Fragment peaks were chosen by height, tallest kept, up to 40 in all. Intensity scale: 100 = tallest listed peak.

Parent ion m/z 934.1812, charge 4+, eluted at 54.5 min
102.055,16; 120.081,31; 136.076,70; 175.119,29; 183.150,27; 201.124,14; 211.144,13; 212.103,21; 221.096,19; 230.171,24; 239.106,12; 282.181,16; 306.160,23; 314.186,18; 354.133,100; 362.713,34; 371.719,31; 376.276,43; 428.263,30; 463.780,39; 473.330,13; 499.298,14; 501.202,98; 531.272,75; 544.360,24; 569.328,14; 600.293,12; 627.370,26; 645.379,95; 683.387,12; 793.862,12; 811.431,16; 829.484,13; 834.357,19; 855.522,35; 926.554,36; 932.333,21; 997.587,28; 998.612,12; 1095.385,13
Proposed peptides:
1. (tmt)-VSQTPIAAGTGPNFSLSDLESSSYYSM(ox)S(ph)PGAMR | 90%
PTMs: a TMT 6/10/11-plex tag on the N-terminus, oxidation on M27 and phosphorylation on S28
Chemical formula: C154[13C]4H247N39[15N]O58PS2
Theoretical neutral mass: 3732.6891 Da
Matched intensity: 61%
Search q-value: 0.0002
Fragment matches:
- 501.202: internal-SSYY
- 645.379: b4+
- 531.272: y5+
- 136.076: immonium Y
- 926.554: b7+
- 855.522: b6+
- 120.081: immonium F
- 175.119: y1+
- 997.587: b8+
- 183.150: internal-PI-CO
- 627.370: b4-H2O+
- 230.171: tag ion
- 306.160: y2+
- 212.103: internal-PN
- 932.333: y8+
- 834.357: y8-H3PO4+
- 102.055: immonium E
- 282.181: internal-PIA
- 201.124: internal-SL
- 211.144: internal-PI
- 600.293: y6-H3PO4+

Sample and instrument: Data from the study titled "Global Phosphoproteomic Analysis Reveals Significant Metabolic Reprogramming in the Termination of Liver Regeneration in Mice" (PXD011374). The sample comes from Mus musculus. Sample details: material: liver; extract: phosphopeptides (IMAC enrichment). The enzyme used for digestion was trypsin. Instrument = Q Exactive Plus; fragmentation = HCD.